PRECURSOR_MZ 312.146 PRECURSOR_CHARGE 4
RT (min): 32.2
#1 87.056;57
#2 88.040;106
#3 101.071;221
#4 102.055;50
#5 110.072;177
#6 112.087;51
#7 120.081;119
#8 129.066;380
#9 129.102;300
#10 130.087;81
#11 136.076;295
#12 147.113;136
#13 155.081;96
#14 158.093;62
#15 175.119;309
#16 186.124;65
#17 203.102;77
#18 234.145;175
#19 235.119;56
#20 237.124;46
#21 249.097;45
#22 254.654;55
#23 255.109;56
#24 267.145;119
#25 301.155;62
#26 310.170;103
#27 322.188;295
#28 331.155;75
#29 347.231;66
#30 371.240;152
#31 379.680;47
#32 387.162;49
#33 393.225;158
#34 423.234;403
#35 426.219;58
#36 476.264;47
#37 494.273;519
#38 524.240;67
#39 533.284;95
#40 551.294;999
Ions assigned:
175.119,y1
322.188,y2
524.240,y4
331.155,y5++
379.680,y6++
387.162,b3
158.093,y1-NH3
255.109,b2-NH3
88.040,a1
110.072,immonium H
112.087,immonium R-NH3
120.081,immonium F
Possible peptides: {"DRDTPHSDFR": "99%"}
Modifications: none
Calculated monoisotopic mass: 1244.5534 Da
Explained intensity: 22%
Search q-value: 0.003
Species: Homo sapiens
Measured neutral mass: 1244.555 Da

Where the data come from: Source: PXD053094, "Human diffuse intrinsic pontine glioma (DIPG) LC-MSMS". The sample was sourced from Homo sapiens. The enzyme used for digestion was trypsin. Instrument: Q Exactive HF (fragmentation by HCD).